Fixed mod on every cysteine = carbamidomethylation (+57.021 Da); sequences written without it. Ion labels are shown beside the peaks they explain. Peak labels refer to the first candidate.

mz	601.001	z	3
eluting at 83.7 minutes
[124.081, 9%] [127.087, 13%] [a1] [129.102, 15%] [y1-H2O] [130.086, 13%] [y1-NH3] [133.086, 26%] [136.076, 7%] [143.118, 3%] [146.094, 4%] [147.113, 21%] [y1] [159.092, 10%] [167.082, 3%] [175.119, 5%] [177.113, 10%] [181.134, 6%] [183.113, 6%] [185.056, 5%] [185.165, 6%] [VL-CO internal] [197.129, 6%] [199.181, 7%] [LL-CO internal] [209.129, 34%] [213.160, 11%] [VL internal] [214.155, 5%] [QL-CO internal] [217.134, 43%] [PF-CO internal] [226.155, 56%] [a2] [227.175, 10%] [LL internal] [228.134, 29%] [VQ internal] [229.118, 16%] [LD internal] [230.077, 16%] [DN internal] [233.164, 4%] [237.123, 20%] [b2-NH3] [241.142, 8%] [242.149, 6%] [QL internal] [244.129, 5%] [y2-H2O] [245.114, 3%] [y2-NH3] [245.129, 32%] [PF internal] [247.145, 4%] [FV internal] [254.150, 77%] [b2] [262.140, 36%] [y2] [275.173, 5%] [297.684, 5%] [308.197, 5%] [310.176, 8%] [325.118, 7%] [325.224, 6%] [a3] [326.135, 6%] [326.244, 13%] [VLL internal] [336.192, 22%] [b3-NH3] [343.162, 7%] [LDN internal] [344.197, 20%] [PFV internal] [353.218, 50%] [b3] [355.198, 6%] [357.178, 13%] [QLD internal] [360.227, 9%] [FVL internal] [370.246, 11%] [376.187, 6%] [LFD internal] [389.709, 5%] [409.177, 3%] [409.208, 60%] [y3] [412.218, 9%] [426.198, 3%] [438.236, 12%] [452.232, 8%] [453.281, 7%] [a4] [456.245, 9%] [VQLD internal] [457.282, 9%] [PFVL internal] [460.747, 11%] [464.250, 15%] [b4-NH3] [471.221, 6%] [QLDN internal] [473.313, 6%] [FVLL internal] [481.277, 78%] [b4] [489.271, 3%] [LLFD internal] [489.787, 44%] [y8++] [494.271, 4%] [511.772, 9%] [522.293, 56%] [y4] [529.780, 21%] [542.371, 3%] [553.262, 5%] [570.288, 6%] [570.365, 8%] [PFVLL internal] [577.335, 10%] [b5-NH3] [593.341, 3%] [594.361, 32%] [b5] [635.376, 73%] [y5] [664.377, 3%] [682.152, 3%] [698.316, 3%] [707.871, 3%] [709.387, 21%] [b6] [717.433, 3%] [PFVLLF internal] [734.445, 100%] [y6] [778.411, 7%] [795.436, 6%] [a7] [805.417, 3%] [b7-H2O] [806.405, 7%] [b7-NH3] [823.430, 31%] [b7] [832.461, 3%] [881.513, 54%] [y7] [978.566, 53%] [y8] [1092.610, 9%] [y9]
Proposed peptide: (+26)-QVVQLDNPFVLLFDK
Certainty: fairly high
Modified residues: an acetaldehyde adduct on the N-terminus
Intensity explained: 80%
Bond coverage: 13 of 14
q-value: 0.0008
Protein's organism: Cupriavidus necator
Precursor neutral mass: 1799.981 Da
Order taken from the database: Q1-V2

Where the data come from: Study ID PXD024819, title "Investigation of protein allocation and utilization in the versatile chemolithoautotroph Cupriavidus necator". The sample under study is from Cupriavidus necator H16. The sample: strain: H16 (DSM 428); genome: GCA_000009285.2; material: whole cells; setting: chemostat steady state; medium: minimal medium, ammonium limitation (fructose carbon source); dilution rate: 0.20 per hour. Digestion of the proteins employed trypsin. Instrument used: Q Exactive HF. Fragmentation used: HCD.